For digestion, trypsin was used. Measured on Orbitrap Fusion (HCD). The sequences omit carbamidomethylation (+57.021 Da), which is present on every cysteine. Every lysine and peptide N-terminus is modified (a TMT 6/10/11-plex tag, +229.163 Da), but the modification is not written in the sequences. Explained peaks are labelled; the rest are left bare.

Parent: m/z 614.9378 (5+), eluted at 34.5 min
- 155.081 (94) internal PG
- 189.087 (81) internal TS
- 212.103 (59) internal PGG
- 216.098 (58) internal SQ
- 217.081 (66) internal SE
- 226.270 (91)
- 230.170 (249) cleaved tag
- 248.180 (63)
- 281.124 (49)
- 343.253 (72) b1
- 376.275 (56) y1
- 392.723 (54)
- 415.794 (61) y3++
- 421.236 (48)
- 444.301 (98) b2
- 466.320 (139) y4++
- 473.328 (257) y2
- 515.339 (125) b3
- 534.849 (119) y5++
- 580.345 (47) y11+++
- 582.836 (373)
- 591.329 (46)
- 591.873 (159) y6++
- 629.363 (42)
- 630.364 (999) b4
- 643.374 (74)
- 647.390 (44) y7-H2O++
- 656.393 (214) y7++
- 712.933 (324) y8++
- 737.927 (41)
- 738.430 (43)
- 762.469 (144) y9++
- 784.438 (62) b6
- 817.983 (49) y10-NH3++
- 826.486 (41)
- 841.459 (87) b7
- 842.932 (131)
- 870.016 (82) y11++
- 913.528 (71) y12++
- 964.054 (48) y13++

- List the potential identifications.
  LTADPGGSSETSSQVLENHTKPK (confidence 0.99)